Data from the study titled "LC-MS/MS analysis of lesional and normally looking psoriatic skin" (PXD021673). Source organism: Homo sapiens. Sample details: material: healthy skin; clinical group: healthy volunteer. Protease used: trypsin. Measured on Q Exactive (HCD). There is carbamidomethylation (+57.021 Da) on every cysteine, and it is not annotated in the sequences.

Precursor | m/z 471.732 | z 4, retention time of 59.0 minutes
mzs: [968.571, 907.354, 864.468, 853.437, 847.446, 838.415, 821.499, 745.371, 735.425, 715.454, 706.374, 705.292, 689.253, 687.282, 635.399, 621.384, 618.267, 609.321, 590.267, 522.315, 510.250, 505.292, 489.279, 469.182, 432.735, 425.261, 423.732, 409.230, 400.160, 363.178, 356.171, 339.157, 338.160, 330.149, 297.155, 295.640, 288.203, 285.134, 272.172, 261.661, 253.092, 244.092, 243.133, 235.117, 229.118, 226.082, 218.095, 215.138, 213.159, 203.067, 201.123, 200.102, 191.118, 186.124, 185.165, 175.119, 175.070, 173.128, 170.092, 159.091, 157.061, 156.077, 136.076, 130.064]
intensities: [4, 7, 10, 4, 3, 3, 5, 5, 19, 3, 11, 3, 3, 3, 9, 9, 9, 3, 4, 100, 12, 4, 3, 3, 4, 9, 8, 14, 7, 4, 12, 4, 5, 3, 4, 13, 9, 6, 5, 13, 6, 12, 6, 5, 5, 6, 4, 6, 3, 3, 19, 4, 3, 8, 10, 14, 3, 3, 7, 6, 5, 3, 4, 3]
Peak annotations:
  175.119 y1 +R
  288.203 y2 +L
  425.261 y3 +H
  522.315 y4 +P
  261.661 y4(2+)
  621.384 y5 +V
  735.425 y6 +N
  864.468 y7 +E
  432.735 y7(2+)
  489.279 y8(2+) +L
  510.250 y13(3+)
  356.171 b3 +AFH
  618.267 b5 +DF
  705.292 b6 +S
  907.354 b8 +SD
  505.292 y4-NH3
  847.446 y7-NH3
  423.732 y7-H2O(2+)
  338.160 b3-H2O
  687.282 b6-H2O
  191.118 a2
  590.267 a5
  157.061 SS-H2O internal
  175.070 SS internal
  201.123 DL-CO internal
  203.067 SD internal
  215.138 LE-CO internal
  226.082 EN-H2O internal
  229.118 DL internal
  235.117 PH internal
  243.133 LE internal
  244.092 EN internal
  253.092 HD internal
  285.134 FH internal
  400.160 FHD internal
Ranked matches:
1) AFHDFSSDLENVPHLR (0.99)
Monoisotopic mass: 1882.8962 Da
Intensity explained: 70%
Cleavages seen: 11 of 15
Source protein: Prolargin (PRELP, P51888)
Organism: Homo sapiens
Observed mass: 1882.899 Da
Residues the ladder does not order: A1-H3, D4-F5, S7-D8